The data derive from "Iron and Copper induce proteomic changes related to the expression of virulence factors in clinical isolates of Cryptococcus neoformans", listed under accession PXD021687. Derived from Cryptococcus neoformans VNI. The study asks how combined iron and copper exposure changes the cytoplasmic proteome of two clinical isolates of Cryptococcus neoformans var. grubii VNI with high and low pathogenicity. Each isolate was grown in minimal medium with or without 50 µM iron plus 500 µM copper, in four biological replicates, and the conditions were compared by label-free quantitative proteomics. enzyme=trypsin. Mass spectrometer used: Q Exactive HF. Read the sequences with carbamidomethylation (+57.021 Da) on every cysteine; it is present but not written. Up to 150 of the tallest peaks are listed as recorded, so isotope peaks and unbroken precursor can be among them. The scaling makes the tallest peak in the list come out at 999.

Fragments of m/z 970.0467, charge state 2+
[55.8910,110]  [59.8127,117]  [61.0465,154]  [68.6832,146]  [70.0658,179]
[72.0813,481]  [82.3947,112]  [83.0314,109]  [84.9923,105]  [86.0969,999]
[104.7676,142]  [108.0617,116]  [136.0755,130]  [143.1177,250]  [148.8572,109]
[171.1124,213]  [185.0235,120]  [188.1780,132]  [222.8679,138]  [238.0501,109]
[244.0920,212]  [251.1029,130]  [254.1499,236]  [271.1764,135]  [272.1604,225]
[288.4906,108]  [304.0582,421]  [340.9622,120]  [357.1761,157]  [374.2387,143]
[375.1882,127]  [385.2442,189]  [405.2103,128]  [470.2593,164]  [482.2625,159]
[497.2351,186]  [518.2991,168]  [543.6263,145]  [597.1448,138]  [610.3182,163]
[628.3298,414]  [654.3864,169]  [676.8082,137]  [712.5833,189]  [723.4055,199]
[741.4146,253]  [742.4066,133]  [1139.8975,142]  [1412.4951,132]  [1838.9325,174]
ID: ISALQDILPSLEIAAQTR
Reliability: 60%
Observed mass: 1938.079 Da
Peak annotations: imm P at 70.0658; imm L/I at 86.0969; b3-18 at 254.1499; b3 at 272.1604; internal-LQD at 357.1761; b4 at 385.2442; internal-LQDI at 470.2593; b6-18 at 610.3182; b6 at 628.3298; b7-18 at 723.4055; b7 at 741.4146